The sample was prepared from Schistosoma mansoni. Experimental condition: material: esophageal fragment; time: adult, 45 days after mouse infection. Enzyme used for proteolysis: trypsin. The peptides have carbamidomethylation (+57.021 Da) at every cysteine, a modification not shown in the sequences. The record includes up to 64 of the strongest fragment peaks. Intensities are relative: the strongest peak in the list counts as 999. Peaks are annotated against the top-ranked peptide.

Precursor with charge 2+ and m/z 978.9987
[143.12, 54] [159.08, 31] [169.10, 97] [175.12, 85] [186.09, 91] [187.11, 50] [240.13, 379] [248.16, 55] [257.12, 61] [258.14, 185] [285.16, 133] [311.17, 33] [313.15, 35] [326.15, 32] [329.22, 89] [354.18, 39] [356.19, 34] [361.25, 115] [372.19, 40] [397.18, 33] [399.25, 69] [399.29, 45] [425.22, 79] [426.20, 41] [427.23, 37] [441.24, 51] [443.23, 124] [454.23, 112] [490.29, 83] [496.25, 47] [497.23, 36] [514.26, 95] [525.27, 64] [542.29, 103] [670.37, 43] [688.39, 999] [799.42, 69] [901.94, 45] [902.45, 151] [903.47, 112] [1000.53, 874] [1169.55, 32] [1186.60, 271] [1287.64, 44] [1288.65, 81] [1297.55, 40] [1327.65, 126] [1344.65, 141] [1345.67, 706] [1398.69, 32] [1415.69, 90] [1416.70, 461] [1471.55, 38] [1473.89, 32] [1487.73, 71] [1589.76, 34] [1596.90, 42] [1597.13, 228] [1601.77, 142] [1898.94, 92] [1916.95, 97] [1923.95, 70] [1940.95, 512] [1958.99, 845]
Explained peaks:
- internal SA, 159.08
- b2-H2O, 169.10
- internal NA, 186.09
- b2, 187.11
- b3-H2O, 240.13
- y2, 248.16
- internal NAA, 257.12
- b3, 258.14
- internal AVN, 285.16
- internal PSQ, 313.15
- internal AVNA, 356.19
- y3, 361.25
- internal SAVN, 372.19
- internal PTEL, 441.24
- b5-NH3, 454.23
- y4, 490.29
- b6-NH3, 525.27
- b6, 542.29
- y6-H2O, 670.37
- y6, 688.39
- y7-NH3, 799.42
- y8, 903.47
- y9, 1000.53
- y11, 1186.60
- y12, 1287.64
- y13-NH3, 1327.65
- y13, 1344.65
- y14-NH3, 1398.69
- y14, 1415.69
Candidate: VSAVNAAGTGEPSQPTELTK
Probability: 99%
Next best: none found
Modified residues: none; Theoretical neutral mass: 1955.9800 Da; Explained intensity: 49%; Backbone bonds with an ion: 12 of 19; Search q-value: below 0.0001; Order not shown by the fragments: V1-S2, V4-A6, G10-E11, S13-Q14, P15-T16, T19-K20